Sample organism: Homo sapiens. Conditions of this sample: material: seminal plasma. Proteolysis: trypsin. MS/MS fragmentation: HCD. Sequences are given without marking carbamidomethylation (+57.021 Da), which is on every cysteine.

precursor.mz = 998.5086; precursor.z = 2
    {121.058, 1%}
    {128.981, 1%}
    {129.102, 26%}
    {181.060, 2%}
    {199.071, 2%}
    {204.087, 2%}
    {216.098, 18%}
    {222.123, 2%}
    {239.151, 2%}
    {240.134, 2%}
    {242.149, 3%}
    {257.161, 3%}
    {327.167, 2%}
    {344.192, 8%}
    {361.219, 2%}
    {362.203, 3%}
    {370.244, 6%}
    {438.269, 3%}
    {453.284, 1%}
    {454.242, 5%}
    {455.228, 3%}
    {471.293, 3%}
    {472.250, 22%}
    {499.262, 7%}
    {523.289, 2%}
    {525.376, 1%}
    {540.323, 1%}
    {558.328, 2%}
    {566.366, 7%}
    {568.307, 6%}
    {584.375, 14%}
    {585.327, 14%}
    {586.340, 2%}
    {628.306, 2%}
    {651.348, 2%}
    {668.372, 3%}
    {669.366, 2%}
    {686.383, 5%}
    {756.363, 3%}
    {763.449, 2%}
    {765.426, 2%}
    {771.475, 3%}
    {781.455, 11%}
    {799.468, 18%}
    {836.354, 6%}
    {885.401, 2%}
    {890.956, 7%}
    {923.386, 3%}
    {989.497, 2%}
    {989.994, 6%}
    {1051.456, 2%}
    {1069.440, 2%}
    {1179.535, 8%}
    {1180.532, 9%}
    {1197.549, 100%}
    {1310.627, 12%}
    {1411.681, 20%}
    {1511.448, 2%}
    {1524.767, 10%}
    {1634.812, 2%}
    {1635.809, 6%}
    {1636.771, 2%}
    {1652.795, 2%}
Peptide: SQKQITIPSQEQEHSQK (99%)
Mass error: +0.3 ppm
Explained intensity: 80%
Bonds covered: 11 of 16
Protein match: Semenogelin-1 (SEMG1, P04279)
Protein positions: 326-342
Neutral mass: 1995.003 Da
Assignments: y1-H2O 129.102; b2-NH3 199.071; b2 216.098; internal QI 242.149; y2-H2O 257.161; b3-NH3 327.167; b3 344.192; y3 362.203; internal KQI 370.244; b4-H2O 454.242; b4-NH3 455.228; internal KQIT 471.293; b4 472.250; y4 499.262; b5-NH3 568.307; y5 628.306; b6-H2O 668.372; b6 686.383; y6 756.363; a7 771.475; b7-H2O 781.455; b7 799.468; y7 885.401; y15++ 890.956; p-H2O++ 989.497; p-NH3++ 989.994; y10-H2O 1179.535; y10-NH3 1180.532; y10 1197.549; y11 1310.627; y12 1411.681; y13 1524.767; b14 1634.812; y14-NH3 1635.809